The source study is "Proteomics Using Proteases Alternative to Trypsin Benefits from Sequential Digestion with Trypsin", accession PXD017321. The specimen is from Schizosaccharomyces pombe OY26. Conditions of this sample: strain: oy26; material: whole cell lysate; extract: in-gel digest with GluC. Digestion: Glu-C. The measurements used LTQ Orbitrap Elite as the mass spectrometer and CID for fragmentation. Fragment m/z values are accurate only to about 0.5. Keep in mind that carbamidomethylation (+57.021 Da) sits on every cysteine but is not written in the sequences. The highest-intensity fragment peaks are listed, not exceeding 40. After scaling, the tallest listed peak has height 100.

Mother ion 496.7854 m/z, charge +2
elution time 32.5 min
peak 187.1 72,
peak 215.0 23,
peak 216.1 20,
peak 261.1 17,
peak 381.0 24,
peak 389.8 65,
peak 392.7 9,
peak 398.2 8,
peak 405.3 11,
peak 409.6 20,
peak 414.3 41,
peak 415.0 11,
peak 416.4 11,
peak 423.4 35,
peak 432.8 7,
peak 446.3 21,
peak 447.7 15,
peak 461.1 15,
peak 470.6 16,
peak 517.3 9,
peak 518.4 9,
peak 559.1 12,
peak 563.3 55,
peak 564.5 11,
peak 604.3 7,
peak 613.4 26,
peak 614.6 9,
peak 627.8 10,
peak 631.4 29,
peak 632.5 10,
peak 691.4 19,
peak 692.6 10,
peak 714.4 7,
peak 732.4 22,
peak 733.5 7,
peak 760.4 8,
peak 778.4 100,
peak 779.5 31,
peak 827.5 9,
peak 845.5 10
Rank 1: TLSKSSKLE 0.99
PTMs: none
Monoisotopic mass: 991.5550 Da
Precursor error: +1.3 ppm
Bonds covered: 8 of 8
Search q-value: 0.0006
Source protein: Sporulation-specific protein 15 (spo15, Q10411)
Residues: 981-989
Measured neutral mass: 991.556 Da
Residues the ladder does not order: none
Identified fragments:
778.4 y7
187.1 a2
389.8 y7++
563.3 y5
423.4 b8++
779.5 y7 M+1
215.0 b2
732.4 b7
446.3 y8++
691.4 y6
261.1 y2
692.6 y6 M+1
845.5 b8
827.5 b8-H2O
517.3 b5
760.4 y7-H2O
733.5 b7 M+1
714.4 b7-H2O
604.3 b6